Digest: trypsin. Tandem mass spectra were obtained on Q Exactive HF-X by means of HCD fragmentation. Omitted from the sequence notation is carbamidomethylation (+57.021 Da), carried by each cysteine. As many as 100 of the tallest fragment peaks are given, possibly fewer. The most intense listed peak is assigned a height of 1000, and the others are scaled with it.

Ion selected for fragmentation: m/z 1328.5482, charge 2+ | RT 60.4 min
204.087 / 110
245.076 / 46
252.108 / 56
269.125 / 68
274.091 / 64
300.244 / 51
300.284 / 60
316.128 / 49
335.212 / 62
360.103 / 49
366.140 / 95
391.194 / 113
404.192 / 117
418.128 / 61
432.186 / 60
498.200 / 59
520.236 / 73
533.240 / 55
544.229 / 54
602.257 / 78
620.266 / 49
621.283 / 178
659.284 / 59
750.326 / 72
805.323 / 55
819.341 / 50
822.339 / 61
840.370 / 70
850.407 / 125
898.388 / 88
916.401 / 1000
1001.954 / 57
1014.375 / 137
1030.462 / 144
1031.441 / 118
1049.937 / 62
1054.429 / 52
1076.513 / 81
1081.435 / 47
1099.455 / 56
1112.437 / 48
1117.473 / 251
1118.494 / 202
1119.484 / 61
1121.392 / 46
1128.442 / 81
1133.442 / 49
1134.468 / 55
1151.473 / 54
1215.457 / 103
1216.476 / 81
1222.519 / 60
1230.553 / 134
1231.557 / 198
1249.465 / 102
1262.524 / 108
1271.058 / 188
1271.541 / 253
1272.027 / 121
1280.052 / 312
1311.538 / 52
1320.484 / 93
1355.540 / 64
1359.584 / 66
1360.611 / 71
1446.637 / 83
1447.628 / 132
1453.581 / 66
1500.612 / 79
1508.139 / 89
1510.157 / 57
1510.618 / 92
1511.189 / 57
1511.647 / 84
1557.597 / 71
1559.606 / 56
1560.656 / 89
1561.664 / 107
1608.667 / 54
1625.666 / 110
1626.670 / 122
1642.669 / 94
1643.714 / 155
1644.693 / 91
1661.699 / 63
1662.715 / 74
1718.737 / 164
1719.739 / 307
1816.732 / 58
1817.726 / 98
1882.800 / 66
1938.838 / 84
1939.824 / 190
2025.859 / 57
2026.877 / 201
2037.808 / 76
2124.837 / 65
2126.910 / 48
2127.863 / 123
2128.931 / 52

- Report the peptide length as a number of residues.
  24 residues in total.

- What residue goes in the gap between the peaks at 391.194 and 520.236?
  Measured gap 129.042 versus residue mass 129.043: a match to glutamate (E).

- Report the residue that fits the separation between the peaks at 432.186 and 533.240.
  The residue matching the gap of 101.054 is threonine (T), residue mass 101.048.

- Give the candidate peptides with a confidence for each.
  GPNYTSGYGTNSELSNPS(+79.97)ETESER
Chance of being right: 0.90
Not ruled out: -

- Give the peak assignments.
  y3 +SER (391.194) | y4 +E (520.236) | y5 +T (621.283) | y6 +E (750.326) | y8 +PS(+79.97) (1014.375) | y9 +N (1128.442) | y10 +S (1215.457) | y16 (1816.732) | b3 +GPN (269.125) | b4 +Y (432.186) | b5 +T (533.240) | b6 +S (620.266) | b16 (1642.669) | y7-H3PO4 (819.341) | y8-H3PO4 (916.401) | y9-H3PO4 (1030.462) | y10-H3PO4 (1117.473) | y11-H3PO4 (1230.553) | y12-H3PO4 (1359.584) | y13-H3PO4 (1446.637) | y14-H3PO4 (1560.656) | y15-H3PO4 (1661.699) | y16-H3PO4 (1718.737) | y18-H3PO4 (1938.838) | y19-H3PO4 (2025.859) | y20-H3PO4 (2126.910) | b6-H2O (602.257) | b7-H2O (659.284) | b8-H2O (822.339) | b13-NH3 (1311.538) | b15-H2O (1510.618) | b15-NH3 (1511.647) | b16-NH3 (1625.666) | a4 (404.192) | y11-H3PO4 iso1 (1231.557) | y14-H3PO4 iso1 (1561.664) | b16-NH3 iso1 (1626.670) | y15-H3PO4 iso1 (1662.715) | y16-H3PO4 iso1 (1719.739) | y16 iso1 (1817.726)